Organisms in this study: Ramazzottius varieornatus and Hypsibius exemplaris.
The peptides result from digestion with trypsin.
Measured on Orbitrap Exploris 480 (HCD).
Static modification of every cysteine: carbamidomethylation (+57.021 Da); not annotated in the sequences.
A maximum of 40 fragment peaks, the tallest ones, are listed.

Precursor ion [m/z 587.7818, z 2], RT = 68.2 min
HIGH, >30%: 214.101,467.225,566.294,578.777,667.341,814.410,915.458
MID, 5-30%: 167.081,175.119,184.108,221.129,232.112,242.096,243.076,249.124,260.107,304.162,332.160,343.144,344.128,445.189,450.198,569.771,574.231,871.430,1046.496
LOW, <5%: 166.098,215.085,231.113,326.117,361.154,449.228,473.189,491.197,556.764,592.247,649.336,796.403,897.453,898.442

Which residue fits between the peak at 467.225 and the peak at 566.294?
The observed gap, 99.069, agrees with the residue mass of valine (V), 99.068.

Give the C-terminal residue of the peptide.
That is arginine (R).

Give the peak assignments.
175.119: y1+ +R
304.162: y2+ +E
467.225: y3+ +Y
566.294: y4+ +V
667.341: y5+ +T
814.410: y6+ +F
915.458: y7+ +T
1046.496: y8+ +M
260.107: b2+ +QM
361.154: b3+ +T
450.198: y3-NH3+
649.336: y5-H2O+
796.403: y6-H2O+
897.453: y7-H2O+
449.228: y7-H2O++
242.096: b2-H2O+
243.076: b2-NH3+
343.144: b3-H2O+
344.128: b3-NH3+
491.197: b4-NH3+
592.247: b5-NH3+
232.112: a2+
578.777: precursor-H2O++
221.129: int(TF-CO)
231.113: int(TF-H2O)
249.124: int(TF)

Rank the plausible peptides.
QMTFTVYER
ID confidence: secure, 99%

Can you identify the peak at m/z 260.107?
mz=260.107; ion=b2+; description=the first 2 residues (QM), charge 1+

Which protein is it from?
Vitellogenin (RvY_01073-1, A0A1D1UL42, Ramazzottius varieornatus), residues 1236 to 1244.